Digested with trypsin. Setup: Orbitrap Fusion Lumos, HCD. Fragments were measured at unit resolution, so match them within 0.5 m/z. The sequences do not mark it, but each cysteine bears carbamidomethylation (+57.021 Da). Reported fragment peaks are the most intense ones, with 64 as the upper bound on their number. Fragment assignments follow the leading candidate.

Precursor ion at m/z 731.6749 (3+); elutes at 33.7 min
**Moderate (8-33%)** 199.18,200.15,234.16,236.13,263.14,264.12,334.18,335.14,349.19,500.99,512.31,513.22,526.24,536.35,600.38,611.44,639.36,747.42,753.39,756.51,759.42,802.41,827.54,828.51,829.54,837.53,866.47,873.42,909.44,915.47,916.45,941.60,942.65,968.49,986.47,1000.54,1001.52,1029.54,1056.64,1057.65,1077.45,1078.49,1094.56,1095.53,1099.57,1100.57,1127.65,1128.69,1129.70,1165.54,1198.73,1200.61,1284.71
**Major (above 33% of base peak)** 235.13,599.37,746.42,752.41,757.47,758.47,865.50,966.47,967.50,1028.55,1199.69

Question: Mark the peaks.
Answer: {"199.18": "a2", "234.16": "y2", "349.19": "y3", "512.31": "y4", "536.35": "b5", "599.37": "y5", "600.38": "y5+i", "746.42": "y6", "747.42": "y6+i", "752.41": "b7", "753.39": "b7+i", "829.54": "y14^2", "837.53": "a8", "865.50": "b8", "866.47": "b8+i", "909.44": "y7", "966.47": "y8", "967.50": "y8+i", "1028.55": "b9", "1029.54": "b9+i", "1094.56": "y9", "1095.53": "y9+i", "1099.57": "b10", "1100.57": "b10+i", "1165.54": "y10", "1284.71": "b12"}

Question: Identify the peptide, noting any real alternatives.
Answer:
1. IIGDHTDLYAQGYFSYDSK: confident